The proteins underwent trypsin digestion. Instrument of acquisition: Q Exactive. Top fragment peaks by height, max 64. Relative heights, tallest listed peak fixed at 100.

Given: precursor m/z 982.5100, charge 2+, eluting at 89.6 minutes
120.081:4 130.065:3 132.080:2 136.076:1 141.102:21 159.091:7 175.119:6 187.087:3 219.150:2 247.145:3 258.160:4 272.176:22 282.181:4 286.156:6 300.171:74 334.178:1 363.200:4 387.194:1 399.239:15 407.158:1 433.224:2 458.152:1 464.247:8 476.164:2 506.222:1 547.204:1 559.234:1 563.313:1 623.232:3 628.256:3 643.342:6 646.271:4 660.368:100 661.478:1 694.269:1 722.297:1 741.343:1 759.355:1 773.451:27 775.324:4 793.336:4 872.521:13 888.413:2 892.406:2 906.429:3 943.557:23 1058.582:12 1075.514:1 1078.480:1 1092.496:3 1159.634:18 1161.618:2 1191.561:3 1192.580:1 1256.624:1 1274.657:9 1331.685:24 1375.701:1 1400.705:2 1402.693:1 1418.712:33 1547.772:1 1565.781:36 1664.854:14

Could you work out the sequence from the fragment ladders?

Precursor (2+) at m/z 982.5100: neutral mass 1963.005 Da.

y series (read from the C-terminus; start 19.018, water plus a proton):
y1 175.119: +156.101 = R
y3 363.200: +188.081 = a gap that could be G + M, or S + T
y4 464.247: +101.047 = T
y5 563.313: +99.066 = V
y6 660.368: +97.055 = P
y7 773.451: +113.083 = L/I
y8 872.521: +99.070 = V
y9 943.557: +71.036 = A
y10 1058.582: +115.025 = D
y11 1159.634: +101.052 = T
y12 1274.657: +115.023 = D
y13 1331.685: +57.028 = G
y14 1418.712: +87.027 = S
y15 1565.781: +147.069 = F
y16 1664.854: +99.073 = V
From the last y ion to the intact peptide (MH+): 299.16 = a gap that could be L/I + W

For the b series, read from the N-terminus and start from a proton (1.007):
b2 300.171: +299.164 = a gap that could be L/I + W
b3 399.239: +99.068 = V
b 906.429: +507.190 = a gap, left open
b 1092.496: +186.067 = a gap that could be W, or A + D, or E + G
b 1191.561: +99.065 = V

From these steps alone: (299.164 Da)VFSGDTDAVLPVT(188.081 Da)R. Any L could be I.

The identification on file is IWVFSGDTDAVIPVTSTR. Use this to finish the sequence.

299.164 = IW (calculated 299.163)
188.081 = ST (calculated 188.080)
Whole peptide: calculated 1963.005 Da, measured 1963.005.

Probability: 0.99
What each peak is: 120.081 imm. F, 159.091 imm. W, 175.119 y1, 219.150 int VF-CO, 247.145 int VF, 258.160 int WV-CO, 272.176 a2, 286.156 int WV, 300.171 b2, 334.178 int VFS, 363.200 y3, 399.239 b3, 407.158 int FSGD, 433.224 int WVF, 464.247 y4, 563.313 y5, 643.342 y6-NH3, 660.368 y6, 773.451 y7, 872.521 y8, 906.429 b8, 943.557 y9, 1058.582 y10, 1092.496 b10, 1159.634 y11, 1191.561 b11, 1274.657 y12, 1331.685 y13, 1400.705 y14-H2O, 1418.712 y14, 1547.772 y15-H2O, 1565.781 y15, 1664.854 y16